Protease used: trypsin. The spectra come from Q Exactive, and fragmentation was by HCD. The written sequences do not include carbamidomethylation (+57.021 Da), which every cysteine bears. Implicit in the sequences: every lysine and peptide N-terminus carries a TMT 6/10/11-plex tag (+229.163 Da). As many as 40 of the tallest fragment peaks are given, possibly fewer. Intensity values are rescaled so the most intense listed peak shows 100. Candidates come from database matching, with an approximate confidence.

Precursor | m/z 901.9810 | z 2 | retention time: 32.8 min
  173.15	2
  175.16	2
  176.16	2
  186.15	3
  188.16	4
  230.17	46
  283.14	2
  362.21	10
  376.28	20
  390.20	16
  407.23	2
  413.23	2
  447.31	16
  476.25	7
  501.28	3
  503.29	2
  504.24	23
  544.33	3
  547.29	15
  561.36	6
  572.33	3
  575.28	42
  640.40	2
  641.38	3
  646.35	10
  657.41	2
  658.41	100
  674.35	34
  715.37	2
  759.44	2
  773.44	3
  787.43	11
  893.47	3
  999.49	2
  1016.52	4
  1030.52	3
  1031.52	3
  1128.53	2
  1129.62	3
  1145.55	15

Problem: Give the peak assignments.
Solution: y1 376.28, y2 447.31, y3 561.36, y4 658.41, y5 773.44, y7 1016.52, b1 390.20, b2 504.24, b3 575.28, b4 674.35, b5 787.43, b7 1030.52, b8 1145.55, y3-17 544.33, y4-18 640.40, y4-17 641.38, y7-17 999.49, b8-17 1128.53, a1 362.21, a2 476.25, a3 547.29, a4 646.35, a5 759.44, p-17^2 893.47, internal PNA 283.14, tag ion 230.17, b7 isotope 1031.52

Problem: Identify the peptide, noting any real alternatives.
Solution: CNAVINEDPNAK
ID confidence: 0.99